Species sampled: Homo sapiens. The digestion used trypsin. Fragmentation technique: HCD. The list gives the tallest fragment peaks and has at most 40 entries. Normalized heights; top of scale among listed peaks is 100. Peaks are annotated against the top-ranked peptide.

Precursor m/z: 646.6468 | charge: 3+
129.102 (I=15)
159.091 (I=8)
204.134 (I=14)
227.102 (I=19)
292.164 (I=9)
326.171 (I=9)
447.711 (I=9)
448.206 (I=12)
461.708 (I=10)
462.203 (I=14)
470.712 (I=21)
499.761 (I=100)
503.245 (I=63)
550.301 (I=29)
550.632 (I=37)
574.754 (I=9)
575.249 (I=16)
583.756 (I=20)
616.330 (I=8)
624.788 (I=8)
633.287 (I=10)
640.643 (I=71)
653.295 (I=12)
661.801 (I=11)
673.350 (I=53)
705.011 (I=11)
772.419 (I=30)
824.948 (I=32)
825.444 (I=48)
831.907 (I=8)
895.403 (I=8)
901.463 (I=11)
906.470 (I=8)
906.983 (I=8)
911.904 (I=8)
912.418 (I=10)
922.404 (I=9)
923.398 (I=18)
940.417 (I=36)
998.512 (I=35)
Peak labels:
204.134  y2 +GK
503.245  y5 +PSD
616.330  y6 +I
673.350  y7 +G
772.419  y8 +V
901.463  y9 +E
998.512  y10 +P
499.761  y10 2+
831.907  y15 2+
940.417  b7
470.712  b7 2+
583.756  b9 2+ +PE
633.287  b10 2+ +V
661.801  b11 2+ +G
129.102  y1-H2O
922.404  b7-H2O
923.398  b7-NH3
461.708  b7-H2O 2+
462.203  b7-NH3 2+
574.754  b9-H2O 2+
575.249  b9-NH3 2+
624.788  b10-NH3 2+
653.295  b11-NH3 2+
640.643  prec-H2O 3+
227.102  int. PE
326.171  int. PEV
159.091  imm W
Call: QFHFHGWPEVGIPSDGK (prob. 99%)
Molecular formula: C91H124N24O24 | Precursor mass error: -1.8 ppm | Explained intensity: 74% | Backbone bonds with an ion: 8 of 16 | Taxon: Homo sapiens | Neutral mass: 1936.919 Da | Stretches of unproven order: Q1-F2, H3-W7, P13-D15, G16-K17